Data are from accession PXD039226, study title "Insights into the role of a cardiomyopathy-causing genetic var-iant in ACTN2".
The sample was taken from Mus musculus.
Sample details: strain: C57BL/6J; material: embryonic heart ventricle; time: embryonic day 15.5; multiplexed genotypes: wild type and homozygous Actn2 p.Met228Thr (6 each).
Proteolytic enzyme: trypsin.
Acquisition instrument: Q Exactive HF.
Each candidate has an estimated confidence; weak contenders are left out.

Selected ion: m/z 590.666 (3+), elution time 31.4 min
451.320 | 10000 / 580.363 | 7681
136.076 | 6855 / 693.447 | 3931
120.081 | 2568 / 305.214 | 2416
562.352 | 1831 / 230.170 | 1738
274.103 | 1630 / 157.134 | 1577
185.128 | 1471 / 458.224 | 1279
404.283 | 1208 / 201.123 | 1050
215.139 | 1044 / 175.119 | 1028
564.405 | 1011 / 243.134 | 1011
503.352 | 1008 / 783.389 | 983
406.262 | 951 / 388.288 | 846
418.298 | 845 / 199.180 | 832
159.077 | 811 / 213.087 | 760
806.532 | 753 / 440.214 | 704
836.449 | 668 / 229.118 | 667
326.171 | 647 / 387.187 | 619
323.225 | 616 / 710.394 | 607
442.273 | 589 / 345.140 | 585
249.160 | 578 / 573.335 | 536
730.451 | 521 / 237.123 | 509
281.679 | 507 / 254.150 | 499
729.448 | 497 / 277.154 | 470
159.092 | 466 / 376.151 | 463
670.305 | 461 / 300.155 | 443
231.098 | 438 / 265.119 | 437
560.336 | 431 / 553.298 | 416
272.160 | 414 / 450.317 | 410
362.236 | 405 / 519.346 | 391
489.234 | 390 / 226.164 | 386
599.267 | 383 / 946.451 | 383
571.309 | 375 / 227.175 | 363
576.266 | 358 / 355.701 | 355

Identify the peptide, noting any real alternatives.
LASADIETYLLEK[TMTpro]
How sure: firm, 99%
Competing matches: n/a

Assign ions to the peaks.
y(1)+ (451.320), y(1)++ (226.164), y(2)+ (580.363), y(3)+ (693.447), y(4)+ (806.532), b(2)+ (185.128), b(3)+ (272.160), b(5)+ (458.224), b(6)+ (571.309), y(2)-H2O+ (562.352), y(2)-H2O++ (281.679), b(3)-H2O+ (254.150), b(5)-H2O+ (440.214), b(6)-H2O+ (553.298), b(8)-H2O+ (783.389), b(9)-H2O+ (946.451), a(2)+ (157.134), int AS (159.077), int LL-CO (199.180), int DI-CO (201.123), int ET-H2O (213.087), int IE-CO (215.139), int LL (227.175), int DI (229.118), int ET (231.098), int TY-CO (237.123), int IE (243.134), int YL-CO (249.160), int TY (265.119), int SAD (274.103), int YL (277.154), int ADI (300.155), int ASAD (345.140), int SADI (387.187), Imm-Y (136.076), cleaved tag (305.214)

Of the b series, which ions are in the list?
b2, b3, b5 and b6.

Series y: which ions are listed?
y1, y2, y3 and y4.

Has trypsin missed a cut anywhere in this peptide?
There are none.

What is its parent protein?
Myosin-2 (Myh2, G3UW82), residues 261 to 273 (other genes whose proteins hold it: 7).